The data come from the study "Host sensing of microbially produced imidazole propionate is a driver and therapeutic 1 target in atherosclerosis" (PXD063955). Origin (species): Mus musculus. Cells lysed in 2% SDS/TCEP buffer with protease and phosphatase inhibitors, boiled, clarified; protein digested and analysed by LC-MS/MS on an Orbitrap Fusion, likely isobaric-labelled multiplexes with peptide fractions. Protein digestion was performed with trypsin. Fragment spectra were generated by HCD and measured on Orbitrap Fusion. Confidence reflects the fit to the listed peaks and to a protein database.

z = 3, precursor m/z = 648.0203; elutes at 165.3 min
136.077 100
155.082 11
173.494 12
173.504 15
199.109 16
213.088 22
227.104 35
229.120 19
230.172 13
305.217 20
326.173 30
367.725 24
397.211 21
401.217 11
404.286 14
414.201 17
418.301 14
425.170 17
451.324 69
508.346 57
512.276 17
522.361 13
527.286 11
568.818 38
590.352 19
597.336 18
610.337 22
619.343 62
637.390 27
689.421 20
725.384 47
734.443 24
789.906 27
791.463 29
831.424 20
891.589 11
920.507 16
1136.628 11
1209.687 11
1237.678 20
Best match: LDANIPEVAVEGPEGK(tmtpro)
Posterior probability: 99%
Modified residues: a TMTpro tag on K16 | Formula: C79[13C]7H141N19[15N]2O29 | Theoretical neutral mass: 1941.0380 Da | Explained intensity: 36% | Cleavages seen: 9 of 15 | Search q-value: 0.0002 | Species: Mus musculus | Measured neutral mass: 1941.039 Da
Ions assigned:
mz,ion
451.324,y1
508.346,y2
637.390,y3
734.443,y4
367.725,y4 2+
791.463,y5
920.507,y6
229.120,b2
414.201,b4
527.286,b5
326.173,internal-PEV
397.211,internal-PEVA
305.217,cleaved tag